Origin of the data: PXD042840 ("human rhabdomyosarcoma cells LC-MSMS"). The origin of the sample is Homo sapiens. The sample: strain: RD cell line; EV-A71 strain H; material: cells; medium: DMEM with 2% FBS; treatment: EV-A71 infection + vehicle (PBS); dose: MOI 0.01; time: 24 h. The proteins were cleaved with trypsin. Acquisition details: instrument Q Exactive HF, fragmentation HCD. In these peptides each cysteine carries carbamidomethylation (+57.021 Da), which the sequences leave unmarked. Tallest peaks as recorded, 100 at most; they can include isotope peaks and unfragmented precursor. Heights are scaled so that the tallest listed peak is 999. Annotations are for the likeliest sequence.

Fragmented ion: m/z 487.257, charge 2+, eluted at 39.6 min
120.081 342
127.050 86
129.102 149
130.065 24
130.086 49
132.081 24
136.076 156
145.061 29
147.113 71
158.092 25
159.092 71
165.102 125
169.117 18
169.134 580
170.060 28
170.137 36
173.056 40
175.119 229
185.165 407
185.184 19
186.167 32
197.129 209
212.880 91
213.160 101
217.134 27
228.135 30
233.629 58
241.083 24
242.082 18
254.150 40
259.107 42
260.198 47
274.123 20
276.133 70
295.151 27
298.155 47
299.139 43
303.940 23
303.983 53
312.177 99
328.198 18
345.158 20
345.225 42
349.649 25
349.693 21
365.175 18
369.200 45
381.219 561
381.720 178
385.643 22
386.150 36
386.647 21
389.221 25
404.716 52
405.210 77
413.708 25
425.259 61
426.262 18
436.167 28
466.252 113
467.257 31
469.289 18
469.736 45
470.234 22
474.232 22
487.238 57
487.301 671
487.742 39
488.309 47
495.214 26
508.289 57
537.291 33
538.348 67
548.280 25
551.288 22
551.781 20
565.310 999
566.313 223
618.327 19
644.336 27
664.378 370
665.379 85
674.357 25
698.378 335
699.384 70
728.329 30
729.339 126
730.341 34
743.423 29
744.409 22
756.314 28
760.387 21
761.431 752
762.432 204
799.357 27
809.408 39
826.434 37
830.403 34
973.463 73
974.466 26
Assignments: 120.081 = imm F, 158.092 = y1-NH3, 175.119 = y1, 259.107 = b2-NH3, 276.133 = b2, 295.151 = y2-NH3, 312.177 = y2, 349.693 = y5(2+), 405.210 = y6-NH3(2+), 425.259 = y3, 426.262 = y3 M+1, 436.167 = b3, 538.348 = y4, 698.378 = y5, 699.384 = y5 M+1, 809.408 = y6-NH3, 826.434 = y6
Candidates, best first:
- FQCLLHR	0.99
Theoretical neutral mass: 972.4964 Da | From protein: X-ray repair cross-complementing protein 5 (XRCC5, P13010) | Location: 491-497 | Measured neutral mass: 972.499 Da | Specificity: one end was not made by the enzyme | Order taken from the database: none